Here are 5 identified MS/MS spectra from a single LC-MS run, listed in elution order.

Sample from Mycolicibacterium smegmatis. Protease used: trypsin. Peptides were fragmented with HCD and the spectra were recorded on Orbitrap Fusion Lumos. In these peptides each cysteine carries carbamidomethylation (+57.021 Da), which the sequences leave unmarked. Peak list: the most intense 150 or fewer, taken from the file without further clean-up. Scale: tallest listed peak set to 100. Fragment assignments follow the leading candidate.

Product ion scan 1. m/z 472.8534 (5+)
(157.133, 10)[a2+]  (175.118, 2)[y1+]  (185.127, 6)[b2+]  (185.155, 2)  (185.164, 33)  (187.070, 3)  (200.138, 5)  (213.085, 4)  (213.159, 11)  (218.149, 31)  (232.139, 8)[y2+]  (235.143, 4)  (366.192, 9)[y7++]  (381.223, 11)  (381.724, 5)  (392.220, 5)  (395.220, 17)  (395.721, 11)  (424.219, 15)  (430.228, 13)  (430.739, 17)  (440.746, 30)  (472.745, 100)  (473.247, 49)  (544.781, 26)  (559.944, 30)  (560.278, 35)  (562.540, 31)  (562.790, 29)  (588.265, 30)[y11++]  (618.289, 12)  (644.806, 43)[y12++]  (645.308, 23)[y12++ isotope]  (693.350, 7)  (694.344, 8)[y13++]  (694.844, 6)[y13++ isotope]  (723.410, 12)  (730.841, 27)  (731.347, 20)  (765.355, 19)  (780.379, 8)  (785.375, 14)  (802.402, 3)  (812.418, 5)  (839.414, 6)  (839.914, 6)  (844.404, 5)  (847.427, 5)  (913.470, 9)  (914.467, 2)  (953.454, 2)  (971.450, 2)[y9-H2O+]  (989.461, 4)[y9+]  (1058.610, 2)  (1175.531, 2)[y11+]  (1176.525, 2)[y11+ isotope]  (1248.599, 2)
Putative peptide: LAVLRPGEHVLGEEEGGKQEGR
Confidence: probable

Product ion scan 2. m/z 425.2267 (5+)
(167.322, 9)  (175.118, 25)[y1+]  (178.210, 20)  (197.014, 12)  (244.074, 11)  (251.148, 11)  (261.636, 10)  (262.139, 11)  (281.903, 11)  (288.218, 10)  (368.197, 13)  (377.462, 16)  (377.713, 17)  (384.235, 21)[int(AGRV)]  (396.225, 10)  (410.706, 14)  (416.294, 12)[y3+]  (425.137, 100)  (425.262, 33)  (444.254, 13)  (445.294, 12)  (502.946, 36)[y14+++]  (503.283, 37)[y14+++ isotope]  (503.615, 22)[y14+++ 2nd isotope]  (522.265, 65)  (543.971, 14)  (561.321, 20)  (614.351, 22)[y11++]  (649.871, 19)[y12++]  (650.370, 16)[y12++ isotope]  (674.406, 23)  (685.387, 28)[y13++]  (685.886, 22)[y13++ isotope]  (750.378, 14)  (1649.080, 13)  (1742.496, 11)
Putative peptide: ECNVLHAAAGRVPAEMIKR
Confidence: probable

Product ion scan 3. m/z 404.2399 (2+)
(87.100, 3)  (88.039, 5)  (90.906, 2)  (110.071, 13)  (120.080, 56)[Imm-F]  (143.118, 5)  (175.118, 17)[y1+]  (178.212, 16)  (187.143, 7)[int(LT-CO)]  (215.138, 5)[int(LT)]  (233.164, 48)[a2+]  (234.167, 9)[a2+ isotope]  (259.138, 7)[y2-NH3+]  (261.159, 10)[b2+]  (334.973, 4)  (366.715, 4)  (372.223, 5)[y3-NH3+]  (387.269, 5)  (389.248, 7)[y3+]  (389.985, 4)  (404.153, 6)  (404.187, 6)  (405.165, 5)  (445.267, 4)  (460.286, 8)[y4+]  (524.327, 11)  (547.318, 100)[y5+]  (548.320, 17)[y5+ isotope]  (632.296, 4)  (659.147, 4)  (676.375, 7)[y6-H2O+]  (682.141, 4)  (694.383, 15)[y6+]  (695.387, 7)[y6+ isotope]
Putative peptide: LFSALTR
Confidence: probable

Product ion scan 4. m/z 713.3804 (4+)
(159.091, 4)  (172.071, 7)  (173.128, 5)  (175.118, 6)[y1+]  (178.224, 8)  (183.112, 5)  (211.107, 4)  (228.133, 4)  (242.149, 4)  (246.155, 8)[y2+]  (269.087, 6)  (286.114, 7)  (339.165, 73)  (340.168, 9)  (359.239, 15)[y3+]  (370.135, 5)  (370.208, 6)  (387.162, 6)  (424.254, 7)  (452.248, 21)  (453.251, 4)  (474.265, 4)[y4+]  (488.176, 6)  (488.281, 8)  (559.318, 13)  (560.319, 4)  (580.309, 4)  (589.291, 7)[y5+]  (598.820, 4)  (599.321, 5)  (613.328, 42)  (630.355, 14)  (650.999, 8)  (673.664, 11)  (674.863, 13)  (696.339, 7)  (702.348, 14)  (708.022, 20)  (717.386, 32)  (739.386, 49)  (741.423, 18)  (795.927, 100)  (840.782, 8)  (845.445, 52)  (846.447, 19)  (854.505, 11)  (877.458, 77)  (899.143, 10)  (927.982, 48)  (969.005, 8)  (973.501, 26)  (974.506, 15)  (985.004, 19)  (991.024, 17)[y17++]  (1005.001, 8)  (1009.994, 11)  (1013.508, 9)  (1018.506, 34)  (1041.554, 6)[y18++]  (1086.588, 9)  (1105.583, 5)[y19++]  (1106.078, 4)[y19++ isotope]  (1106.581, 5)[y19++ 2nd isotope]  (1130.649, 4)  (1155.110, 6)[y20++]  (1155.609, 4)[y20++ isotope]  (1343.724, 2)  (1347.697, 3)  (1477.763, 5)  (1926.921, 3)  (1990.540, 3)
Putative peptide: GVGTQVVQTPVHRPVELTSLYDDLAR
Confidence: probable

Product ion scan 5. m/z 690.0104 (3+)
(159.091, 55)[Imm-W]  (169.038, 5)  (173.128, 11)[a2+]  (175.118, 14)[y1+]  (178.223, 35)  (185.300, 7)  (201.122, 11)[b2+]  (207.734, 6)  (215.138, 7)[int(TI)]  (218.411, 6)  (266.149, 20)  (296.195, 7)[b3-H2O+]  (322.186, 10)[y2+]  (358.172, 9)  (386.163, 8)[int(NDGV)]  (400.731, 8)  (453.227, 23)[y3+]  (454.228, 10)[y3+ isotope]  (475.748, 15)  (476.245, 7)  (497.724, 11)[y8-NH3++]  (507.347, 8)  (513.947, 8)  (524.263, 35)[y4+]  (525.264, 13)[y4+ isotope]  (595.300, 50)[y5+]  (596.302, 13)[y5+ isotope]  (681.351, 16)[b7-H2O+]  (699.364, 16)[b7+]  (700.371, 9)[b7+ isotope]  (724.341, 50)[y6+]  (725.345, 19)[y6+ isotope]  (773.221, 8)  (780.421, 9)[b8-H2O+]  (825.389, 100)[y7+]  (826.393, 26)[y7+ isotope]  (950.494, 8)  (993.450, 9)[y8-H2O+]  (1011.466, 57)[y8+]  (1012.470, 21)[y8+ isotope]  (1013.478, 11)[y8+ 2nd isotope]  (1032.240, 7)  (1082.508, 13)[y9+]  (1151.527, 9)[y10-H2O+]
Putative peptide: VTINDGVVTSAWTEAAMFR
Confidence: secure